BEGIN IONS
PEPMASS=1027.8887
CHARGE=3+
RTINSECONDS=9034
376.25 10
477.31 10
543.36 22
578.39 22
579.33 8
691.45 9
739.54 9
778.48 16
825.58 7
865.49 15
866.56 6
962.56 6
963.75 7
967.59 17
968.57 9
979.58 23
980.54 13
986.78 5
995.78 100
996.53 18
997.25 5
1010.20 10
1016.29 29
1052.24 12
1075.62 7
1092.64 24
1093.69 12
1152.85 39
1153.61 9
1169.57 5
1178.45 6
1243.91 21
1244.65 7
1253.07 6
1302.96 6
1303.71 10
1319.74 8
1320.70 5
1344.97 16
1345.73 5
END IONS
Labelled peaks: 376.25 is y1, 477.31 is y2, 578.39 is y3, 691.45 is y4, 778.48 is y5, 865.49 is y6, 979.58 is y7, 1092.64 is y8, 1319.74 is y10, 543.36 is b3, 739.54 is b5, 967.59 is b7, 1169.57 is b9, 825.58 is b13 2+, 995.78 is b16 2+, 1052.24 is b17 2+, 1152.85 is b19 2+, 962.56 is y7-NH3, 1075.62 is y8-NH3, 1243.91 is b21-H2O 2+, 1344.97 is b23-H2O 2+, 579.33 is y3 isotope, 866.56 is y6 isotope, 968.57 is b7 isotope, 980.54 is y7 isotope, 1093.69 is y8 isotope, 1320.70 is y10 isotope
Match: (tmt)-ISIPVDISDSDMM(ox)LNIINSSITTK(tmt), low or (tmt)-ISIPVDISDSDM(ox)MLNIINSSITTK(tmt), low
Measured neutral mass: 3080.644 Da

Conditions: The biological source of the sample is Homo sapiens. Sample details: fraction: 18. Cleaved with trypsin. Acquired on Orbitrap Fusion Lumos with CID. Fragments were measured at unit resolution, so match them within 0.5 m/z.